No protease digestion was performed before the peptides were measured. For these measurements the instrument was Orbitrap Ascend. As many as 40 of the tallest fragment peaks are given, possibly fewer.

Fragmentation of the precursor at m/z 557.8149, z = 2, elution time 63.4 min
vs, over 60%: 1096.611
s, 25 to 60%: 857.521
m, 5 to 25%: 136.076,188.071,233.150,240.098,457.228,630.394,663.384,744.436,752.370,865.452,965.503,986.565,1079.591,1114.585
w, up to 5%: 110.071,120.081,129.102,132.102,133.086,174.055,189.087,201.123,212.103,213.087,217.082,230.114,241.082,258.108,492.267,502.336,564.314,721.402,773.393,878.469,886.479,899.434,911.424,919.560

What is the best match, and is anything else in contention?
  QEINQRLTL: very high, 99%

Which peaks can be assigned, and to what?
y7 857.521 | y6 744.436 | y8 986.565 | b2-18 240.098 | y5 630.394 | b7-17 865.452 | b6-17 752.370 | y2 233.150 | y4 502.336 | b8^2 492.267 | b2 258.108 | a2 230.114 | y1 132.102 | b2-17 241.082

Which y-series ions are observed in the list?
y1, y2, y4, y5, y6, y7 and y8.

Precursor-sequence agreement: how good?
By calculation the m/z is 557.8144, which means an error of +0.9 ppm.

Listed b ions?
b2 and b8.